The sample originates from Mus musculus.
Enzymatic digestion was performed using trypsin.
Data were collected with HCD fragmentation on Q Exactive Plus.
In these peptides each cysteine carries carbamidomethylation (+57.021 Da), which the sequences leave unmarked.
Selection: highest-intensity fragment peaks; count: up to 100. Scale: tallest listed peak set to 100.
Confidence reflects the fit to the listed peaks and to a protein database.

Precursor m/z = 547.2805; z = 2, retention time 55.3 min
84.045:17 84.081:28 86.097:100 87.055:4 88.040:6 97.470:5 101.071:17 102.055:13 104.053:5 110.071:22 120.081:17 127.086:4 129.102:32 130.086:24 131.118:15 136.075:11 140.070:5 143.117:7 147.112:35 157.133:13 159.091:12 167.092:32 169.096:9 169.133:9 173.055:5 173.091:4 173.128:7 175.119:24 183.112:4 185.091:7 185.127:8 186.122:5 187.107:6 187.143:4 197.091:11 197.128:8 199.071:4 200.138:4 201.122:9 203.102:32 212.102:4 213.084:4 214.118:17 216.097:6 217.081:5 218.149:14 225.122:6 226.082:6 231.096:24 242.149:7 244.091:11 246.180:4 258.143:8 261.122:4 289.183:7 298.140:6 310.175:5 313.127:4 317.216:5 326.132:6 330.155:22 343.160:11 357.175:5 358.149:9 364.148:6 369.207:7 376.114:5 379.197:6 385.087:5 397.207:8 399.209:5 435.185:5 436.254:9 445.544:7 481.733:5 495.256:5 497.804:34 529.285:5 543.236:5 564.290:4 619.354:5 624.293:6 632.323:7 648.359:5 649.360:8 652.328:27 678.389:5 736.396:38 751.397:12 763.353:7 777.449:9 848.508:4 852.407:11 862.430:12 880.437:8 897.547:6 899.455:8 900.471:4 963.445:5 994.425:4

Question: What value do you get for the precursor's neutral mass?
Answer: 1092.546 Da, the result of (m/z minus 1.00728) times 2.

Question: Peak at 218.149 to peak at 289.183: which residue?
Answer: Gap of 71.034 observed, consistent with residue mass 71.037 for alanine (A).

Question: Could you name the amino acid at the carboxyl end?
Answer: Lysine, i.e. K.

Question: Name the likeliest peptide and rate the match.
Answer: VNEVSQ(deam)FAAK
Est. probability: 98%

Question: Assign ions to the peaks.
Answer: 84.045 [immonium E-H2O], 84.081 [immonium K-NH3], 87.055 [immonium N], 102.055 [immonium E], 120.081 [immonium F], 129.102 [y(1)-H2O], 130.086 [y(1)-NH3], 147.112 [y(1)], 186.122 [a(2)], 197.091 [b(2)-NH3], 200.138 [y(2)-H2O], 201.122 [y(2)-NH3], 214.118 [b(2)], 218.149 [y(2)], 289.183 [y(3)], 326.132 [b(3)-NH3], 343.160 [b(3)], 364.148 [internal SQ(deam)F], 435.185 [internal SQ(deam)FA], 436.254 [y(4)], 652.328 [y(6)], 751.397 [y(7)], 862.430 [y(8)-H2O], 880.437 [y(8)]

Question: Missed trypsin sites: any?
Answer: No missed cleavages.

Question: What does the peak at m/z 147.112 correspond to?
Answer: The peak at m/z 147.112 belongs to y(1), i.e. the last residue (K), charge 1+.

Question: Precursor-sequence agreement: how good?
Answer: With a calculated m/z of 547.2798, the error comes to +1.2 ppm.

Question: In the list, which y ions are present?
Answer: y1, y2, y3, y4, y6, y7 and y8.